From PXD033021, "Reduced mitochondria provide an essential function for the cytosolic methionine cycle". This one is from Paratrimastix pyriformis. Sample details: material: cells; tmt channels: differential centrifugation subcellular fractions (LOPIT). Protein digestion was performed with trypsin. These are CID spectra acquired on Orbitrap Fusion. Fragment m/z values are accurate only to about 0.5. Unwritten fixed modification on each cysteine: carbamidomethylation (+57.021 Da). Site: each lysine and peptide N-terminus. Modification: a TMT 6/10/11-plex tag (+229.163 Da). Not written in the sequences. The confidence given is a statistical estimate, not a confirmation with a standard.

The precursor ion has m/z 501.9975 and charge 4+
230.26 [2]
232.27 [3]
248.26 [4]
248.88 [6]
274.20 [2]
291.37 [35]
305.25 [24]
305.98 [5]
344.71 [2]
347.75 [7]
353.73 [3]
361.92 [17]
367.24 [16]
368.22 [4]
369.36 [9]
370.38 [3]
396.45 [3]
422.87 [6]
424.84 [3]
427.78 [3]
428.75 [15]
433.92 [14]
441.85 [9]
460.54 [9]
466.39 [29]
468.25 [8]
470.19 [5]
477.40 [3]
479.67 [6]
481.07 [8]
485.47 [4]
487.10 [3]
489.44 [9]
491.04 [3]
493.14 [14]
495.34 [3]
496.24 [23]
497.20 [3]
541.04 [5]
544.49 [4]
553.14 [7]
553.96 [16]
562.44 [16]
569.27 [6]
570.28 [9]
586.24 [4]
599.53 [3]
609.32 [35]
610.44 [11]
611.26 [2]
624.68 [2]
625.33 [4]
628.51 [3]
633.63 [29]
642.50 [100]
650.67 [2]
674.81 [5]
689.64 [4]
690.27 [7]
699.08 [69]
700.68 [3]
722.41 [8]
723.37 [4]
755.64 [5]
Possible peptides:
1. HEIICQECHTVHGR (confident, 99%)
Calculated monoisotopic mass: 2003.9621 Da
Matched intensity: 62%
Bond coverage: 8 of 13
Protein match: Ubiquitin carboxyl-terminal hydrolase 47 (PAPYR_2406, A0ABQ8UQC4)
Residues: 543-556
Precursor neutral mass: 2003.961 Da
Order not shown by the fragments: Q6-E7, C8-H9, V11-R14
Marked peaks:
- 305.25: b3++
- 361.92: b4++
- 367.24: b1
- 368.22: b1 isotope
- 428.75: y10+++
- 433.92: y7++
- 441.85: b5++
- 466.39: y11+++
- 468.25: y4
- 489.44: y8-H2O++
- 496.24: b2
- 497.20: b2 isotope
- 562.44: y9++
- 569.27: y5
- 570.28: b7++
- 609.32: b3
- 610.44: b3 isotope
- 642.50: y10++
- 699.08: y11++
- 722.41: b4
- 723.37: b4 isotope